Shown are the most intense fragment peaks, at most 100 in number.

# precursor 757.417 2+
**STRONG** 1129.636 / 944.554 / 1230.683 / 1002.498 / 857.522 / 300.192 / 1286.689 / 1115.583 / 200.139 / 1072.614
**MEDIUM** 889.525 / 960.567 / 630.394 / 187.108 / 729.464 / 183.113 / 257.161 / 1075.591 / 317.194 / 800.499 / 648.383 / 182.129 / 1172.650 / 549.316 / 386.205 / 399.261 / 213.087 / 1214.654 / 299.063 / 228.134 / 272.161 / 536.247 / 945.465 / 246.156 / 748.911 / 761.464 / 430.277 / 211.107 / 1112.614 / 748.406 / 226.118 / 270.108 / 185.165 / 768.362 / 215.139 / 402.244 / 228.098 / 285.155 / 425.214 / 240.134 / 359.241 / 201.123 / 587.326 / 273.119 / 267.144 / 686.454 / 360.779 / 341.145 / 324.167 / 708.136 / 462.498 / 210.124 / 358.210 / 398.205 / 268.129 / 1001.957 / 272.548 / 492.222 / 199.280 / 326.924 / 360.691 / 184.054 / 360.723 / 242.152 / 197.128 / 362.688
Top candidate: SVIVIGGGNTAIDAAR
Assignment confidence: strong
PTMs: none
Elemental formula: C64H112N20O22
Monoisotopic mass: 1512.8260 Da
Intensity explained: 20%
Backbone bonds with an ion: 6 of 15
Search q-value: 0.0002
Source protein: Glutamate synthase, small subunit, putative (CT0282, Q8KFP0)
Observed mass: 1512.819 Da
Stretches of unproven order: S1-V2, G6-D13, A15-R16
Annotation: [(187.11, "b2+"), (228.13, "internal-IGG"), (246.16, "y2+"), (273.12, "internal-GNT"), (300.19, "b3+"), (317.19, "y3+"), (399.26, "b4+"), (748.91, "precursor-NH3++"), (1002.50, "y11+"), (1115.58, "y12+"), (1214.65, "y13+")]
Likely co-fragmented peptide: GGGLTGQSGAVSLAIAR/2 at m/z 757.92, with b4+ 285.16, y3+ 359.24, b5+ 386.21, y4+ 430.28, y6+ 630.39, y7+ 729.46, y8+ 800.50, y9+ 857.52, y10+ 944.55, y11+ 1072.61, y12+ 1129.64, y13+ 1230.68

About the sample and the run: Material from Chlorobaculum tepidum TLS was analysed. Conditions of this sample: material: whole cell lysate; time: 40 hours post incubation. The protein sample was treated with trypsin for digestion. Frag. method: HCD.